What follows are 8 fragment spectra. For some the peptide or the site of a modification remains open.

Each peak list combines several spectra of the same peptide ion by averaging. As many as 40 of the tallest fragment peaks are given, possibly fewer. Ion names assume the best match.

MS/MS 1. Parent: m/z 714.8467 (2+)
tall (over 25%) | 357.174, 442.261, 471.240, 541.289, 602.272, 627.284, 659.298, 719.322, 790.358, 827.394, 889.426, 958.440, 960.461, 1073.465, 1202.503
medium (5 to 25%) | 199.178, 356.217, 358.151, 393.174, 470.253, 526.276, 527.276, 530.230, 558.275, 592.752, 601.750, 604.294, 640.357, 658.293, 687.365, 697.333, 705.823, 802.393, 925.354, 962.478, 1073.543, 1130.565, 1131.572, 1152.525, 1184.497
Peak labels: 393.17: y(3), 530.23: y(4), 627.28: y(5), 827.39: y(7), 958.44: y(8), 1073.47: y(9), 1202.50: y(10), 601.75: y(10)++, 658.29: y(11)++, 356.22: b(3), 471.24: b(4), 602.27: b(5), 802.39: b(7), 1184.50: y(10)-H2O, 592.75: y(10)-H2O++, 199.18: a(2), 705.82: precursor-H2O++, 358.15: int LED
Assignment: LLEDMLSPHDMK
P(correct): 99%
Matched intensity: 46%

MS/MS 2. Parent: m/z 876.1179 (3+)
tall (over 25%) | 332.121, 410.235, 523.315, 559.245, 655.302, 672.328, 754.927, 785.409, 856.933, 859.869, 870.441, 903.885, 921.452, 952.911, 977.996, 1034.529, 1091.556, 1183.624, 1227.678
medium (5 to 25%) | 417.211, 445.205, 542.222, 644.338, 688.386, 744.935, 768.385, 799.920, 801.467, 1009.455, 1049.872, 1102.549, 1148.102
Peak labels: 856.93: y(17)++, 921.45: y(18)++, 978.00: y(19)++, 1034.53: y(20)++, 1091.56: y(21)++, 1148.10: y(22)++, 1183.62: y(23)++, 332.12: b(3), 445.21: b(4), 559.25: b(5), 672.33: b(6), 785.41: b(7), 542.22: b(5)-NH3, 655.30: b(6)-NH3, 768.39: b(7)-NH3, 417.21: a(4), 644.34: a(6), 870.44: precursor-NH3+++
Assignment: MEAINLIEDSTNITSSGHSLLGPVK
P(correct): 90%
Matched intensity: 59%

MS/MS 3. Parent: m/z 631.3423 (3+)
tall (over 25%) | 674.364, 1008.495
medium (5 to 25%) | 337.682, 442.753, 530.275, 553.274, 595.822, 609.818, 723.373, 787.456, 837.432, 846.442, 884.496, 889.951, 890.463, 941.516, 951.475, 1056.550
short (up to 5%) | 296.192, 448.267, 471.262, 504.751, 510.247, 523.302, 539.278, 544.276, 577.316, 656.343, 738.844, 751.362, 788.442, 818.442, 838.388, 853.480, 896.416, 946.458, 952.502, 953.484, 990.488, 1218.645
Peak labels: 448.27: y(4), 577.32: y(5), 674.36: y(6), 337.68: y(6)++, 787.46: y(7), 884.50: y(8), 442.75: y(8)++, 941.52: y(9), 471.26: y(9)++, 1056.55: y(10), 846.44: y(16)++, 889.95: y(17)++, 723.37: b(7), 951.48: b(9), 1008.50: b(10), 504.75: b(10)++, 553.27: b(11)++, 1218.65: b(12), 609.82: b(12)++, 656.34: y(6)-H2O, 837.43: y(16)-H2O++, 296.19: b(3)-H2O, 818.44: b(8)-H2O, 990.49: b(10)-H2O, 544.28: b(11)-H2O++, 890.46: y(17)++ 13C
Assignment: LSLAHNSLDGPIPESLTK
P(correct): 99%
Matched intensity: 83%

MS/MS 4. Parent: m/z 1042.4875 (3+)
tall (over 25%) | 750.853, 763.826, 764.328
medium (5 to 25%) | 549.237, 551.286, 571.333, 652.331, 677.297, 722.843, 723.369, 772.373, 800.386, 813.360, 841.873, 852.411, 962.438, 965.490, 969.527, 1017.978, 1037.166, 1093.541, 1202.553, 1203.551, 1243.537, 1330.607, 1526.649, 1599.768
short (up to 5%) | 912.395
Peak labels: 549.24: y(4), 677.30: y(5), 764.33: y(6), 1243.54: y(10), 1526.65: y(13), 763.83: y(13)++, 813.36: y(14)++, 841.87: y(15)++, 962.44: y(17)++, 772.37: b(8), 1202.55: b(12), 1330.61: b(13), 1599.77: b(16), 1203.55: b(12) 13C
Assignment: NAISSADISDEVQLGVPGEAFNFSQC(+57.02)QNK
P(correct): 90%
Matched intensity: 62%

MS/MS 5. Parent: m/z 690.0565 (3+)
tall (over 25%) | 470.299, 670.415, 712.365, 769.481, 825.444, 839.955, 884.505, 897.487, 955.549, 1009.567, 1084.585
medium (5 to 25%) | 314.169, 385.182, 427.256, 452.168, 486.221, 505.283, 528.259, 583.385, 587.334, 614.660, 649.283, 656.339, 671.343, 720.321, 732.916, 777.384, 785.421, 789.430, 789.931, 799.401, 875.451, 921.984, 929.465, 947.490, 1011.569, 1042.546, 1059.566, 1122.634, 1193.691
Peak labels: 712.37: y(7), 825.44: y(8), 1009.57: y(10), 505.28: y(10)++, 1122.63: y(11), 1193.69: y(12), 789.43: y(16)++, 839.96: y(17)++, 614.66: y(18)+++, 875.45: b(8), 1059.57: b(10), 929.47: b(9)-NH3, 1042.55: b(10)-NH3, 385.18: int NNGV, 789.93: y(16)++ 13C
Assignment: LLYTNNGVALLALGSNAVHK
P(correct): 90%
Matched intensity: 43%

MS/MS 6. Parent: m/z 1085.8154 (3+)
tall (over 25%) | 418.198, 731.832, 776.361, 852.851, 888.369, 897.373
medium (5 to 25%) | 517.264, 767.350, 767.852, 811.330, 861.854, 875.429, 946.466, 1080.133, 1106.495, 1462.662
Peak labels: 418.20: y(4), 517.26: y(5), 776.36: y(7), 875.43: y(8), 946.47: y(9), 1106.50: y(10), 1462.66: y(14), 731.83: y(14)++, 767.35: y(15)++, 811.33: b(15)++, 861.85: b(16)++, 897.37: b(17)++, 852.85: b(16)-H2O++, 888.37: b(17)-H2O++, 1080.13: precursor-NH3+++, 767.85: y(15)++ 13C
Assignment: N(+0.98)AQAAGVTAHYYEDETAPTGTC(+57.02)AVC(+57.02)VVGGER
P(correct): 65%
Other possibilities: NAQ(+0.98)AAGVTAHYYEDETAPTGTC(+57.02)AVC(+57.02)VVGGER (confidence 25%)
The fragments leave the site open.

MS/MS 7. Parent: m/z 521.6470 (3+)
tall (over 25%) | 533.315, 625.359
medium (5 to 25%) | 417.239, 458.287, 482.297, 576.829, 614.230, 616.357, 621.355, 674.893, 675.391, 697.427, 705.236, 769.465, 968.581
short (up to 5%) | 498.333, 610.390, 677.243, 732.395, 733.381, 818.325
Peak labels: 482.30: y(4), 610.39: y(5), 697.43: y(6), 968.58: y(9), 533.32: y(10)++, 576.83: y(11)++, 625.36: y(12)++, 417.24: y(12)+++, 674.89: y(13)++, 616.36: y(12)-H2O++
Assignment: LTVPSPSLASKPPLR
P(correct): 99%
Matched intensity: 74%

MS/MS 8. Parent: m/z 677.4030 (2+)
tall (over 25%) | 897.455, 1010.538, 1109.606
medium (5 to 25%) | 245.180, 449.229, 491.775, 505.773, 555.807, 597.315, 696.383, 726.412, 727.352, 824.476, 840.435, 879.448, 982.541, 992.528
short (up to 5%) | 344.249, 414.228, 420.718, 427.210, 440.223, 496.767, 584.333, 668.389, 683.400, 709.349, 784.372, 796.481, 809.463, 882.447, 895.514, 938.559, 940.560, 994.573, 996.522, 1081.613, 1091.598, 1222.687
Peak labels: 245.18: y(2), 344.25: y(3), 940.56: y(9), 414.23: b(4), 727.35: b(7), 840.44: b(8), 420.72: b(8)++, 897.46: b(9), 449.23: b(9)++, 1010.54: b(10), 505.77: b(10)++, 1109.61: b(11), 1222.69: b(12), 709.35: b(7)-H2O, 879.45: b(9)-H2O, 440.22: b(9)-H2O++, 992.53: b(10)-H2O, 496.77: b(10)-H2O++, 1091.60: b(11)-H2O, 982.54: a(10), 1081.61: a(11), 668.39: precursor-H2O++, 427.21: int PSEL, 597.32: int PSELGL
Assignment: N(+0.98)GIKPSELGLVLL
P(correct): 99%
Matched intensity: 85%

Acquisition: The sample is from Zea mays. The peptide ions were fragmented by CID.